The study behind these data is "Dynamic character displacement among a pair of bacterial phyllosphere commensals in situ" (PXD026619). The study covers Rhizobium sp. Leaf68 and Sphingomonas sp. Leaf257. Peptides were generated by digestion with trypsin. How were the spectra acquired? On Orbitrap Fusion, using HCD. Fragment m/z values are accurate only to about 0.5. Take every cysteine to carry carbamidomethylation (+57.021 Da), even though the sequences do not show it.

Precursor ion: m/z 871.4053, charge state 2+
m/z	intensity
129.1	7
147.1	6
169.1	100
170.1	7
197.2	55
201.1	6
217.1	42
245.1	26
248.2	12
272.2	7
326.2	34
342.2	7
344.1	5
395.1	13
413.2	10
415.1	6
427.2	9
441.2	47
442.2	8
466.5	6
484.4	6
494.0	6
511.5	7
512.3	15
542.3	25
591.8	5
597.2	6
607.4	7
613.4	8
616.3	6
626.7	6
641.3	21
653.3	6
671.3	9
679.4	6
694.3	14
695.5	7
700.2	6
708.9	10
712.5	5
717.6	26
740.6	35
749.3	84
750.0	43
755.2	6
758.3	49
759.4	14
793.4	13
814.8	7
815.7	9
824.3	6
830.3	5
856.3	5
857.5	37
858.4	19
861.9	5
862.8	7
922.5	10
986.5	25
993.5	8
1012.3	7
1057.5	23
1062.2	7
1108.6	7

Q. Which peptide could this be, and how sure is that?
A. IMPVEDAEVSEFM[Oxidation]TK (confidence 99%)

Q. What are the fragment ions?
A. [(749.3, "y13^2+"), (758.3, "y6"), (441.2, "b4"), (217.1, "a2"), (857.5, "y7"), (245.1, "b2"), (986.5, "y8"), (542.3, "y4"), (1057.5, "y9"), (858.4, "y7 isotope"), (759.4, "y6 isotope"), (395.1, "y3"), (248.2, "y2"), (413.2, "a4"), (671.3, "y5"), (442.2, "b4 isotope"), (814.8, "y14^2+"), (129.1, "y1-18"), (342.2, "b3"), (653.3, "y5-18"), (147.1, "y1")]

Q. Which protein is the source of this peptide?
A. Dihydrolipoyl dehydrogenase (NS319_02825, A0A147I5J7, Sphingomonas sanguinis), residues 207 to 221; it is shared, with other genes numbering 3.

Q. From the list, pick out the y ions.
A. y1, y2, y3, y4, y5, y6, y7, y8, y9, y13 and y14.

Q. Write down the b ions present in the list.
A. b2, b3 and b4.

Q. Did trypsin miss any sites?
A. No.